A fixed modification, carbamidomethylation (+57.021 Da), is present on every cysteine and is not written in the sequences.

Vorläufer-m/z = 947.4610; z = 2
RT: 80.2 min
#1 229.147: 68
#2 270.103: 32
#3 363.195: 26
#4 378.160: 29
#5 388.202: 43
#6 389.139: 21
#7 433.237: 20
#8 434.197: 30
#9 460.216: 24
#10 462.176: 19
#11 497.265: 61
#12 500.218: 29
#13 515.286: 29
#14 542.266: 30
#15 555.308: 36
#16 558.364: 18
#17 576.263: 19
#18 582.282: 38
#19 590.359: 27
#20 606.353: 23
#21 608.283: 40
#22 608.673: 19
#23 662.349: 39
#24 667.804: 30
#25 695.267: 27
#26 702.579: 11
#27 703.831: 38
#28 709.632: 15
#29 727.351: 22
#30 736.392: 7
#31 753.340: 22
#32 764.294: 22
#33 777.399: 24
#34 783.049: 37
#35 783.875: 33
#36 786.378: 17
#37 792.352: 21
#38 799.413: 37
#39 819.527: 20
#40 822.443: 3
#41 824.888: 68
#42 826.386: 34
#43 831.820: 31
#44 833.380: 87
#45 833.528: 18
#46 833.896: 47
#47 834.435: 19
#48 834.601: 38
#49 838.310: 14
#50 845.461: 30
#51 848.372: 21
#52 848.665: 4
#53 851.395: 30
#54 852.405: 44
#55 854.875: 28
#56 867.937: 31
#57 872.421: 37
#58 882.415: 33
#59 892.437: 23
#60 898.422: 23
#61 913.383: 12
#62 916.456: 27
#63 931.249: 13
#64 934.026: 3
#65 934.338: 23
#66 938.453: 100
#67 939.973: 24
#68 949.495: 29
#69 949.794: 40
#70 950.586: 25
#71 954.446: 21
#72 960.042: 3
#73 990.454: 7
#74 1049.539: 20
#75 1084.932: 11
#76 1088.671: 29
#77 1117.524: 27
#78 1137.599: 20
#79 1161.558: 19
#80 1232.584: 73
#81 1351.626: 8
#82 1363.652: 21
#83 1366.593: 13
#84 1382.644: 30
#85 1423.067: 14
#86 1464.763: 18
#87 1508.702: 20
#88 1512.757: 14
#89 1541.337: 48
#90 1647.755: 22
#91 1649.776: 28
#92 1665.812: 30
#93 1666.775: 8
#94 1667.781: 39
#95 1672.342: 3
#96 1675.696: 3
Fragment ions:
y5-18 497.265
y5 515.286
b5 576.263
y6 662.349
b15-17^2+ 824.888
y8 834.435
b7 852.405
parent-18^2+ 938.453
y11-18 1137.599
b10 1161.558
b11 1232.584
b15-18 1647.755
b15 1665.812
Candidate peptides:
* DVVFDYLHATAFQGTPL - very weak
Measured neutral mass: 1892.907 Da

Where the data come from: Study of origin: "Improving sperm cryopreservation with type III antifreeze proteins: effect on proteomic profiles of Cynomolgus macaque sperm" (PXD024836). Cleavage enzyme: trypsin. Measurements were performed with timsTOF Pro as the instrument.